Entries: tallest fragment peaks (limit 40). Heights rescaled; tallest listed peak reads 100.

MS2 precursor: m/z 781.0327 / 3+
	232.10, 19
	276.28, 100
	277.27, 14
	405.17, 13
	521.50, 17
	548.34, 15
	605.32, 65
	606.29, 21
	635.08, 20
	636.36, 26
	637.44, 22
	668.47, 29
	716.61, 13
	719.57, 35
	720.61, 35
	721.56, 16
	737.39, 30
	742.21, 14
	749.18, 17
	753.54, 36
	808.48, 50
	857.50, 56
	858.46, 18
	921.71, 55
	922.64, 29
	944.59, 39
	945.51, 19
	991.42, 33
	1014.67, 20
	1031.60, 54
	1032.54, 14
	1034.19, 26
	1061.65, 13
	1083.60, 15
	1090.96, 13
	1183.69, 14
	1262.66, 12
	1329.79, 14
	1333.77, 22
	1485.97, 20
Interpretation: [iTRAQ8plex]-SEDTALSACQSSHDSLETR [99%]
Mods: an iTRAQ 8-plex tag on the N-terminus
Calculated mass: 2340.0806 Da
Mass error: -1.9 ppm
Intensity explained: 63%
Precursor neutral mass: 2340.076 Da
Residues the ladder does not order: S1-E2, C9-Q10, H13-D14, S15-L16, T18-R19
Fragment annotation: 276.28 y2 | 405.17 y3 | 605.32 y5 | 857.50 y7 | 944.59 y8 | 1031.60 y9 | 1262.66 y11 | 1333.77 y12 | 521.50 b2 | 636.36 b3 | 737.39 b4 | 808.48 b5 | 921.71 b6 | 719.57 b4-H2O | 1061.65 b8-H2O | 606.29 y5 iso1 | 858.46 y7 iso1 | 922.64 b6 iso1 | 945.51 y8 iso1 | 1032.54 y9 iso1

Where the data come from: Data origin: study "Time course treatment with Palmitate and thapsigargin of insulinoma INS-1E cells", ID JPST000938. Sampled organism(s): Rattus rattus. Sample details: material: INS-1E insulinoma cells; strain: INS-1E. The sample was digested using trypsin. Precursors were fragmented using CID; instrument: LTQ Orbitrap Velos. Fragments were measured at unit resolution, so match them within 0.5 m/z.